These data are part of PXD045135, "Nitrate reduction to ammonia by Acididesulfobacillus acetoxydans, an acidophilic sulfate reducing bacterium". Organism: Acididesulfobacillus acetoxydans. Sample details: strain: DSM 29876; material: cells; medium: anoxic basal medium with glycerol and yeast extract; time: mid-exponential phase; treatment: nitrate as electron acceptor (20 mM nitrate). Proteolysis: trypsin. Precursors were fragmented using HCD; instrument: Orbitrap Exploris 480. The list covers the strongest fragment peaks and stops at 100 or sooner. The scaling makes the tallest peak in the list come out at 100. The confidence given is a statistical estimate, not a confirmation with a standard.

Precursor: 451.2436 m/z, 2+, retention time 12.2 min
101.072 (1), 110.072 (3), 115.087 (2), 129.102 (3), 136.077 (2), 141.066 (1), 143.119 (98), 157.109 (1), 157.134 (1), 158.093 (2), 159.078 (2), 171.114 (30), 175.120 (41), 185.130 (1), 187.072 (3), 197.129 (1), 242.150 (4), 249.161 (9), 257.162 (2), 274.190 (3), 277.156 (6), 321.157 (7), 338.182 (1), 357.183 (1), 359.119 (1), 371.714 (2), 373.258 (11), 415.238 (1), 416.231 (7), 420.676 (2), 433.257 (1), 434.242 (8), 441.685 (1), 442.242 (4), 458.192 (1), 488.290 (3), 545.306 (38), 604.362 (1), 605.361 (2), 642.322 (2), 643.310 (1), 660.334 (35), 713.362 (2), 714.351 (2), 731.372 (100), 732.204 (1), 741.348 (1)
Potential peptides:
#1 GIADGDVVR (secure, 99%)
PTMs: none
Chemical formula: C37H64N12O14
Mass error: +6.8 ppm
Intensity explained: 85%
Bond coverage: 7 of 8
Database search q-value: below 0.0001
Protein: Dimethyl sulfoxide reductase DmsA (DEACI_1722, A0A8S0WHC7)
Location: 739-747
Observed mass: 900.473 Da
Order not shown by the fragments: G1-I2
Fragment ions: 143.119 a2, 157.109 y1-H2O, 157.134 int(IA-CO), 158.093 y1-NH3, 159.078 int(AD-CO), 171.114 b2, 175.120 y1, 185.130 int(IA), 187.072 int(AD), 242.150 b3, 257.162 y2-NH3, 274.190 y2, 359.119 int(ADGD), 373.258 y3, 442.242 prec-H2O++, 488.290 y4, 545.306 y5, 642.322 y6-H2O, 643.310 y6-NH3, 660.334 y6, 713.362 y7-H2O, 714.351 y7-NH3, 731.372 y7